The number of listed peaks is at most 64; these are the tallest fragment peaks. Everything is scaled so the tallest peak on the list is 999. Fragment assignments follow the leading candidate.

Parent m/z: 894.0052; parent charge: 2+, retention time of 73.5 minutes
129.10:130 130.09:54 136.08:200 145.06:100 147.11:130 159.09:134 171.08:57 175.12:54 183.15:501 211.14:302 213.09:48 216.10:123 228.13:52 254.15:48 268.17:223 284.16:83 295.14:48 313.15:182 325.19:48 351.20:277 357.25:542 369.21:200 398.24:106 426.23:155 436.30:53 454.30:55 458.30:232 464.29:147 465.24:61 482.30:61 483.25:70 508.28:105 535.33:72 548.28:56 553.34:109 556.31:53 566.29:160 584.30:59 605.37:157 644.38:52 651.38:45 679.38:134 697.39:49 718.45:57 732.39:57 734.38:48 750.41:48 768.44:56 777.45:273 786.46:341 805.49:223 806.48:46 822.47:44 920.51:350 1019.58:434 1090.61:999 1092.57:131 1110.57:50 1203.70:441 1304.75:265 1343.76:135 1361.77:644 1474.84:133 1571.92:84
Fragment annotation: 147.11 -> y1 +K | 357.25 -> y3 +PI | 458.30 -> y4 +T | 605.37 -> y5 +F | 718.45 -> y6 +I | 805.49 -> y7 +S | 920.51 -> y8 +D | 1019.58 -> y9 +V | 1090.61 -> y10 +A | 1203.70 -> y11 +I | 1304.75 -> y12 +T | 1361.77 -> y13 +G | 1474.84 -> y14 +L | 1571.92 -> y15 +P | 786.46 -> y15^2+ | 145.06 -> b2 +SG | 216.10 -> b3 +A | 313.15 -> b4 +P | 426.23 -> b5 +L | 584.30 -> b7 +GT | 697.39 -> b8 +I | 129.10 -> y1-H2O | 130.09 -> y1-NH3 | 1343.76 -> y13-H2O | 777.45 -> y15-H2O^2+ | 295.14 -> b4-H2O | 566.29 -> b7-H2O | 679.38 -> b8-H2O | 750.41 -> b9-H2O | 398.24 -> a5 | 556.31 -> a7 | 183.15 -> PL-CO internal | 211.14 -> PL internal | 268.17 -> PLG internal | 369.21 -> PLGT internal | 553.34 -> PLGTIA internal
Best hit: SGAPLGTIAVDSIFTPIK
P(correct): 50%
Other candidates: SGAPIGTIAVDSIFTPIK, probability 50%
These differ only by I and L, which have the same mass.

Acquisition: The sample was prepared from Maribacter sp. MAR_2009_72. Experimental condition: strain: MAR_2009_72 (DSM 29384); material: cells; medium: HaHa_100V with 0.3 g/L casamino acids; treatment: galactose; dose: 2 g/L; time: harvest at OD600 0.25. Proteins were subjected to digestion with trypsin. MS/MS on Q Exactive HF, fragmentation by HCD.